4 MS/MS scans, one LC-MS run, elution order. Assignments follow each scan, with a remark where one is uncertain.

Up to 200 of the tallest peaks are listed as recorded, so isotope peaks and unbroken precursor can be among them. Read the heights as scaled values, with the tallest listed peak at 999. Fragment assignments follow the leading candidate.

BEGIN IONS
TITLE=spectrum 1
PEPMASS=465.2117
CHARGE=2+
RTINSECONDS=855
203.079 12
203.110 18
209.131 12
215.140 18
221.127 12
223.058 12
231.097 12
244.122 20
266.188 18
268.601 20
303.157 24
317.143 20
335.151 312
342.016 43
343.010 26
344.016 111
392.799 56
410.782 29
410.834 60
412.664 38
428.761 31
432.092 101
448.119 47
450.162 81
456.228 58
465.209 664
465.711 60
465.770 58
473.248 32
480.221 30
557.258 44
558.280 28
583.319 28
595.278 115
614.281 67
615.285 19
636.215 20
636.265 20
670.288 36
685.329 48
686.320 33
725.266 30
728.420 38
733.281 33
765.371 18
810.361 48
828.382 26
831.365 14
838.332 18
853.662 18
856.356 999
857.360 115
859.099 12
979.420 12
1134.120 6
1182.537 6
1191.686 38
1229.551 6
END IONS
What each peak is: none made
Best match: none found

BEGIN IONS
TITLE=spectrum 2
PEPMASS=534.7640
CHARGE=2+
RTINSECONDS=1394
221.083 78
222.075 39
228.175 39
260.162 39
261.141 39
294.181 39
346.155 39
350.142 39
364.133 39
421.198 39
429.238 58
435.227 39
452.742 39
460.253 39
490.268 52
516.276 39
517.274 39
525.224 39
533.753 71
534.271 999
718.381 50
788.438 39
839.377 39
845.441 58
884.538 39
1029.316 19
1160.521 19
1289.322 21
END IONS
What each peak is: none made
Best match: no confident match

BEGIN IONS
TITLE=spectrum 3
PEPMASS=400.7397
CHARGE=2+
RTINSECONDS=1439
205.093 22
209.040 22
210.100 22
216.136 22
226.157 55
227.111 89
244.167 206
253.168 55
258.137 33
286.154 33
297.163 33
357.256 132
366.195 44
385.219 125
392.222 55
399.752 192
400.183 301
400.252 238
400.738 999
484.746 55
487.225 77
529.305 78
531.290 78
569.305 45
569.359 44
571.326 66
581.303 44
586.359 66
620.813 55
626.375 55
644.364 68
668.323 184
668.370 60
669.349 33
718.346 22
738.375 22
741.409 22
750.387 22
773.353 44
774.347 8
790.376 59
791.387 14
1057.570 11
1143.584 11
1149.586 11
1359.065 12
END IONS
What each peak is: none made
Best match: no peptide assigned

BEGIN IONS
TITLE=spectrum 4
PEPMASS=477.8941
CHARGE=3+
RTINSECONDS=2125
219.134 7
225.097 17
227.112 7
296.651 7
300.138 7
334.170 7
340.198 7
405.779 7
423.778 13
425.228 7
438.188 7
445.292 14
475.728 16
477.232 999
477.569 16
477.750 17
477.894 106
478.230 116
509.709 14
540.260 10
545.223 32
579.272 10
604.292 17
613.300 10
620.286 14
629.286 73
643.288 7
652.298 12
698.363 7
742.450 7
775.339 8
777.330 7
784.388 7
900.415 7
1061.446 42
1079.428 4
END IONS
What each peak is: none made
Best match: unknown

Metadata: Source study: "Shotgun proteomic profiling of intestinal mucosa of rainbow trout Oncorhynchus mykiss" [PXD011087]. Taxon: Oncorhynchus mykiss. Rainbow trout were bath-exposed to Yersinia ruckeri biotype 1 (CSF007-82) or biotype 2 (A7959-11), or mock-exposed to sterile broth, and the posterior intestinal mucosa was sampled to profile proteome changes. Pools of three fish form three biological replicates per group; these runs are the information-dependent acquisition runs at 3 days post exposure. The sample: material: posterior intestinal mucosa; treatment: Yersinia ruckeri biotype 1 (CSF007-82) bath exposure; time: 3 days post exposure; extract: FASP tryptic digest. Proteins were cut into peptides with trypsin. Instrument used: TripleTOF 5600.